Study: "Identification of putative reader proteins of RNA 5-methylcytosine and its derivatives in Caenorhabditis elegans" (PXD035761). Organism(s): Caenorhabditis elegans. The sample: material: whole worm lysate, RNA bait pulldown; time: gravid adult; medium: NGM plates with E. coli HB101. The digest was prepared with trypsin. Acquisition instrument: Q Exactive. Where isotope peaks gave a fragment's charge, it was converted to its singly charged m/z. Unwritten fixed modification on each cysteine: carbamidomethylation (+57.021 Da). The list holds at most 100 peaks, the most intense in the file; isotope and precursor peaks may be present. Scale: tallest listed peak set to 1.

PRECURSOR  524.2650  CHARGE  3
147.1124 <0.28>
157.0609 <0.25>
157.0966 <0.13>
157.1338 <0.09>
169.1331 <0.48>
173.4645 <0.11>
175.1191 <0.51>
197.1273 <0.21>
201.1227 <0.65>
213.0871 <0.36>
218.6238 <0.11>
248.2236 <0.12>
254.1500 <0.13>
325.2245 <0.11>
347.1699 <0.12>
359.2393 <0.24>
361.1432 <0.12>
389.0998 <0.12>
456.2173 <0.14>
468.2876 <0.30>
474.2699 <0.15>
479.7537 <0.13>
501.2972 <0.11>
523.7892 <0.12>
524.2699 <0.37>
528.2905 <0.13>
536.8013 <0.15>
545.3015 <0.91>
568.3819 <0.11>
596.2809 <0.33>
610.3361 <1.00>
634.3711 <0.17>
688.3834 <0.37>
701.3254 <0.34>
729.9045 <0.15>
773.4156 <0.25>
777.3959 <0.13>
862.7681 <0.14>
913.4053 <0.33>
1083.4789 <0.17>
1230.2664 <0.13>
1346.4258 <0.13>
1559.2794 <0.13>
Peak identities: 175.1191: y(1) +R | 359.2393: y(3) +LA | 474.2699: y(4) +D | 545.3015: y(5) +A | 773.4156: y(7) +DL | 456.2173: b(4) | 701.3254: b(7) +ASS | 913.4053: b(9) +PD | 596.2809: b(6)-H2O | 524.2699: p³⁺
Interpretation: SRPDASSPDLADLAR [99%]
PTMs: none | Formula: C64H107N21O25 | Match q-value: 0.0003 | Protein match: Tudor domain-containing protein (rsd-6, Q19491) | Position in protein: 281-295 | Residues the ladder does not order: S1-D4, A5-S7, L13-A14